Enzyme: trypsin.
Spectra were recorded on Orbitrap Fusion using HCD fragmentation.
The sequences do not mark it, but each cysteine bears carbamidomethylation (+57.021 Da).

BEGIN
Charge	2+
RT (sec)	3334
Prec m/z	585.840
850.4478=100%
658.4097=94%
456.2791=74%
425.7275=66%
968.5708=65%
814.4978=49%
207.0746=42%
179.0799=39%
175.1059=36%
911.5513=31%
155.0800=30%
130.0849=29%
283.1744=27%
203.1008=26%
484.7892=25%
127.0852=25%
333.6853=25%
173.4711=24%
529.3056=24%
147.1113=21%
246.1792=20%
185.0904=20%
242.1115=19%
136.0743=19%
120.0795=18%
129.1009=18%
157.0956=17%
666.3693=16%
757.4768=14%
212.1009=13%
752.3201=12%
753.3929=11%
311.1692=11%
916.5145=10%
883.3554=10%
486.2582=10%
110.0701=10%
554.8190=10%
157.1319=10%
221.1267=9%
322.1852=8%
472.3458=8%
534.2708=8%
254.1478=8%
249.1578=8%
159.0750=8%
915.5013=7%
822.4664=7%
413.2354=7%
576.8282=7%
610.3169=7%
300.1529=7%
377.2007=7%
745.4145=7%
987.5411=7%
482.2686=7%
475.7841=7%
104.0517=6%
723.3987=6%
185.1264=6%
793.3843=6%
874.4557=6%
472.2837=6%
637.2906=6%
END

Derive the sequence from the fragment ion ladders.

From precursor m/z 585.840 and charge 2+, the neutral mass comes to 1169.665 Da.

Starting from water plus a proton (19.018), the y series reads from the C-terminus:
y1 147.1113: +128.0935 = K
y2 246.1792: +99.0679 = V
y4 472.3458: +226.1666 = a gap consistent with L/I + L/I
y 658.4097: +186.0639 = perhaps W, or A + D, or E + G (order unknown)
y 757.4768: +99.0671 = V
y 814.4978: +57.0210 = G
y 911.5513: +97.0535 = P
y 968.5708: +57.0195 = G
MH+ minus the last y ion: 202.10 = a gap consistent with T + T

Combined: <202.10>GPGV<186.0639><226.1666>VK. These steps give only the mass of each gap.

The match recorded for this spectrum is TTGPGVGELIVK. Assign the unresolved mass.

202.10 Da is TT, whose residues add up to 202.095.
186.0639 Da is GE, whose residues add up to 186.064.
226.1666 Da is LI, whose residues add up to 226.168.
The whole peptide comes to 1169.666 Da, against 1169.665 measured.

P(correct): 0.99
Annotated peaks: 658.41: y6 | 456.28: y9(2+) | 968.57: y10 | 814.50: y8 | 175.11: a2 | 911.55: y9 | 155.08: int. GP | 130.08: y1-NH3 | 203.10: b2 | 484.79: y10(2+) | 127.09: int. GP-CO | 147.11: y1 | 246.18: y2 | 185.09: b2-H2O | 242.11: b3-H2O | 129.10: y1-H2O | 157.10: int. GV | 757.48: y7 | 212.10: int. GPG | 311.17: int. GPGV | 472.35: y4 | 254.15: int. PGV | 159.08: int. TG | 413.24: int. GELI | 576.83: precursor-H2O(2+) | 300.15: int. GEL | 475.78: y10-H2O(2+)